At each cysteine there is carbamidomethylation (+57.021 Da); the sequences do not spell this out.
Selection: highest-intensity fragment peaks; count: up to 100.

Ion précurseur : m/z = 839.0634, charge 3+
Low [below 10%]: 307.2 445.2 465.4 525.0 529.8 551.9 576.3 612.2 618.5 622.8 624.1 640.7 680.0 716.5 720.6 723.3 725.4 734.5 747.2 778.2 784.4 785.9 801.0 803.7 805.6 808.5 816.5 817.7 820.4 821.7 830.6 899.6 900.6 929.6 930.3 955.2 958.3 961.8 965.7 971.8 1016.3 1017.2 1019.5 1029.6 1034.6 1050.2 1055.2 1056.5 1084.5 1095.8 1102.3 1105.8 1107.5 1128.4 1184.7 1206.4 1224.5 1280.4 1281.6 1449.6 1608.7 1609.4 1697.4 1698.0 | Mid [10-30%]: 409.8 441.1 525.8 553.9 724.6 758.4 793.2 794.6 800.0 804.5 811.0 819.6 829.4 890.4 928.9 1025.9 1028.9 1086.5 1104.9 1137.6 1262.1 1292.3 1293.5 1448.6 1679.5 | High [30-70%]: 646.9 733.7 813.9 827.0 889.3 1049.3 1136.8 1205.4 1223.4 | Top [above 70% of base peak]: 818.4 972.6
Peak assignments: 818.4 is y7, 409.8 is y7^2, 889.3 is y8, 445.2 is y8^2, 1049.3 is y9, 618.5 is y10^2, 1292.3 is y11, 646.9 is y11^2, 793.2 is y14^2, 900.6 is y16^2, 928.9 is y17^2, 972.6 is y18^2, 1028.9 is y19^2, 1086.5 is y20^2, 1136.8 is y21^2, 758.4 is y21^3, 829.4 is b8, 930.3 is b9, 1223.4 is b12, 612.2 is b12^2, 1280.4 is b13, 640.7 is b13^2, 733.7 is b14^2, 813.9 is b15^2, 961.8 is b18^2, 1025.9 is b19^2, 1104.9 is b21^2, 441.1 is b4-H2O, 553.9 is b11-H2O^2, 1448.6 is y13 or b14-H2O, 819.6 is y7 isotope, 830.6 is b8 isotope, 890.4 is y8 isotope, 1050.2 is y9 isotope, 1224.5 is b12 isotope, 1293.5 is y11 isotope
Candidate: EITDISGLTHGVGWCAPQQGTCK
Confidence in the match: 99%
Modifications: only the fixed ones
Theoretical neutral mass: 2514.1631 Da
Cleavages seen: 16 of 22
Protein: NIF system FeS cluster assembly NifU N-terminal domain-containing protein (Amuc_1902, B2UNK0)
Precursor neutral mass: 2514.168 Da
Residues whose order the peaks leave open: E1-I2, H10-V12, P17-Q18, G20-T21, C22-K23

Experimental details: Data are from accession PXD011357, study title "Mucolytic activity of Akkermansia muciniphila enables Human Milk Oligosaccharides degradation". Sampled organism(s): Akkermansia muciniphila ATCC BAA-835. Conditions of this sample: strain: Muc T (ATCC BAA-835); material: cells; genotype: wild type; medium: basal medium with 0.5% purified mucin; time: 15 h. The proteins underwent trypsin digestion. Peptides were fragmented with CID and the spectra were recorded on LTQ Orbitrap. Low-resolution MS/MS; allow 0.5 m/z on fragment masses.